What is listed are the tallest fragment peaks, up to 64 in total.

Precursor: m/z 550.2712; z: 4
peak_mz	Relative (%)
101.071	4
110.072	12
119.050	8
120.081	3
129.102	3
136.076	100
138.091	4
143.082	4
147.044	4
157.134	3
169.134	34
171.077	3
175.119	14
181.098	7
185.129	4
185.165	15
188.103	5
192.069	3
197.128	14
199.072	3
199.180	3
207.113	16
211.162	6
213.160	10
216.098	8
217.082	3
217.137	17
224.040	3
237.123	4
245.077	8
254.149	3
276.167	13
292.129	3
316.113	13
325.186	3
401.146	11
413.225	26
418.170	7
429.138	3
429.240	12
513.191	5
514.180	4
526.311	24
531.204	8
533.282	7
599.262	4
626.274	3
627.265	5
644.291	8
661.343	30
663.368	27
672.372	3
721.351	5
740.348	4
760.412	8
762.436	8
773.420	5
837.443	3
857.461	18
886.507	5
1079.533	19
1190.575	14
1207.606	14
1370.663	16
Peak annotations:
mz,ion
175.119,y1
276.167,y2
413.225,y3
207.113,y3(2+)
526.311,y4
663.368,y5
762.436,y6
1079.533,y9
1207.606,y10
1370.663,y11
721.351,y12(2+)
216.098,b2
531.204,b5
644.291,b6
1190.575,y10-17
199.072,b2-17
513.191,b5-18
514.180,b5-17
626.274,b6-18
627.265,b6-17
740.348,b7-17
188.103,a2
157.134,internal AL-28
185.129,internal AL
217.082,internal TD
245.077,internal DE
292.129,internal YQ
316.113,internal DEA
101.071,immonium Q
110.072,immonium H
136.076,immonium Y
Candidate: NTDEALLAYQN[-17.0265]GYVHLHTR [0.65]

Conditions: Species sampled: Bacillus subtilis subsp. subtilis str. 168. Conditions of this sample: strain: 168. For digestion, trypsin was used. The spectra were recorded on Q Exactive.